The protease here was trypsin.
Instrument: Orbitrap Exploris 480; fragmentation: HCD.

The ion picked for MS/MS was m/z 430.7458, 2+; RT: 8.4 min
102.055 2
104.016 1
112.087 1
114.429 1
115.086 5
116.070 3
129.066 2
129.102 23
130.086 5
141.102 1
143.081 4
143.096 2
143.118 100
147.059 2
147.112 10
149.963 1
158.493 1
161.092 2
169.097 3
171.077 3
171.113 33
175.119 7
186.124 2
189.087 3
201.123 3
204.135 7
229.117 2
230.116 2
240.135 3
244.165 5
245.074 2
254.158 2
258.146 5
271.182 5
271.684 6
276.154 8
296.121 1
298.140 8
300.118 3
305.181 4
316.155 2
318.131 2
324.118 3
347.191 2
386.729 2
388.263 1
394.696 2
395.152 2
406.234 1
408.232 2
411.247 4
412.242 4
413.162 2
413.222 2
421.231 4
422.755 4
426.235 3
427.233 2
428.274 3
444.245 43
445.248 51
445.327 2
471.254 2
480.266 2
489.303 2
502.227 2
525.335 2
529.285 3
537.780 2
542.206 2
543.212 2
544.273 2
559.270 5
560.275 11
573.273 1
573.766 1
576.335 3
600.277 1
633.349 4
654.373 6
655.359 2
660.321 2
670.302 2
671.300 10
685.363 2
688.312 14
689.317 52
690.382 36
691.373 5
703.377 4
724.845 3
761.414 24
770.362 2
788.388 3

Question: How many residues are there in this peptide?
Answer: 9 residues.

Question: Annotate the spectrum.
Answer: y1-H2O at 129.102 | y1-NH3 at 130.086 | a2 at 143.118 | y1 at 147.112 | b2 at 171.113 | y4 at 489.303 | y5 at 576.335 | y6 at 633.349 | y7 at 690.382 | y8 at 761.414

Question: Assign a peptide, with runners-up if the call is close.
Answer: VAGGSTQLK (0.99)
Looks chimeric with: AVEDPAEK, charge 2, m/z 429.71; its peaks: y2 at 276.154 | y3 at 347.191 | y4 at 444.245 | y5 at 559.270 | y6 at 688.312